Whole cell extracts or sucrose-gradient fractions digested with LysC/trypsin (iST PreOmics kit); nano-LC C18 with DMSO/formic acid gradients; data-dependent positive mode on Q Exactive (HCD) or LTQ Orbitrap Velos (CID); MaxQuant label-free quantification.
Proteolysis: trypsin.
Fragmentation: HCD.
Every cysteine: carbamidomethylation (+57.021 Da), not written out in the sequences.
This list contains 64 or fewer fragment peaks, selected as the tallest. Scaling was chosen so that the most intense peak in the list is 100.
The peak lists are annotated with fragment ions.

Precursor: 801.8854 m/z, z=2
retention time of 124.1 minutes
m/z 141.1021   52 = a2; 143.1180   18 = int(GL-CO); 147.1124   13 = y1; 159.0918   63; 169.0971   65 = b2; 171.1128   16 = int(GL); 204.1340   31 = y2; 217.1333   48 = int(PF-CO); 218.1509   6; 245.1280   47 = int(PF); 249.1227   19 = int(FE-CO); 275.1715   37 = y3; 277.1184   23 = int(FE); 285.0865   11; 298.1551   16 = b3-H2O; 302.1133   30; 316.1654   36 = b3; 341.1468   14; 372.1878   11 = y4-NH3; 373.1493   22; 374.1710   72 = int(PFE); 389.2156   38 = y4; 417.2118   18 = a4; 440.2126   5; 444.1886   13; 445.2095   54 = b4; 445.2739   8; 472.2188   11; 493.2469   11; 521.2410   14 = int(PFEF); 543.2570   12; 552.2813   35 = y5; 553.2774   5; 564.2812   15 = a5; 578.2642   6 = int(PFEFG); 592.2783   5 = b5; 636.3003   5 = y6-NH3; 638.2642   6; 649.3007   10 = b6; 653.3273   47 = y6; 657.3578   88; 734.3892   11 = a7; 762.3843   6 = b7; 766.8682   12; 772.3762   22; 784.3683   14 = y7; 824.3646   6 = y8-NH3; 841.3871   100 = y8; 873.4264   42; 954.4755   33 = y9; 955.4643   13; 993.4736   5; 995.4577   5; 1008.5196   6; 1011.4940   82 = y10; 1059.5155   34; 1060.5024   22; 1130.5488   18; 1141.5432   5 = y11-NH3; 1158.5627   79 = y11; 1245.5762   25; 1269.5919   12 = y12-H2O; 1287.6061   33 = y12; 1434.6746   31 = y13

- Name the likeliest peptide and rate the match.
  APFEFGLGMTYNAGK - secure, 99%

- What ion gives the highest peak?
  Peak m/z 841.3871 -> y8: the last 8 residues (GMTYNAGK), charge 1+.

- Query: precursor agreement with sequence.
  Error in ppm: +0.9 (calculated m/z 801.8847).